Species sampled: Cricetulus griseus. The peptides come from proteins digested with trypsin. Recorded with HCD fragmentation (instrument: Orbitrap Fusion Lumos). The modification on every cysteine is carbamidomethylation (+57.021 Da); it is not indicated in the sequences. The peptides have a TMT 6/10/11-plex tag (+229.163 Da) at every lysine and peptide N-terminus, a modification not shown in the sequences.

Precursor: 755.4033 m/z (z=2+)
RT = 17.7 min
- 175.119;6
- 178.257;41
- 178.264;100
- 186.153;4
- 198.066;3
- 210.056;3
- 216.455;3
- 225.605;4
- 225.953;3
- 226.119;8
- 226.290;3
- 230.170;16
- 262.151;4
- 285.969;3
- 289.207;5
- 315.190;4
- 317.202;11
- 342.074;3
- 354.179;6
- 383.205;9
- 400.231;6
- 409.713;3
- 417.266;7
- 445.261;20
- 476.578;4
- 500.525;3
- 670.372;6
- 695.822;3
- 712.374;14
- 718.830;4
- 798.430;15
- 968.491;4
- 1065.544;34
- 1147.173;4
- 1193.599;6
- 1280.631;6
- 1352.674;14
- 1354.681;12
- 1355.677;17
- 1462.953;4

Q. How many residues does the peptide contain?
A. Peptide length = 11 residues.

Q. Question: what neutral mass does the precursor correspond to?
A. (m/z − 1.00728) × 2 = 1508.792 Da.

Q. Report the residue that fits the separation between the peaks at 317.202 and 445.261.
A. The observed gap, 128.059, agrees with the residue mass of glutamine (Q), 128.059.

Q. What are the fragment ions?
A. 175.119 is y1 +R | 400.231 is y3 +PQ | 712.374 is y6 +PSQ | 968.491 is y8 +QQ | 1065.544 is y9 +P | 1193.599 is y10 +Q | 317.202 is b1 +S | 445.261 is b2 +Q | 670.372 is b4 +PQ | 798.430 is b5 +Q | 383.205 is y3-NH3 | 289.207 is a1 | 417.266 is a2 | 354.179 is internal-QPQ | 230.170 is intact tag

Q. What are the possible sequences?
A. SQPQQPSQPQR (99%)

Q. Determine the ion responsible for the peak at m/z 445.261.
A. The ion at m/z 445.261 is b2, corresponding to the first 2 residues (SQ), charge 1+.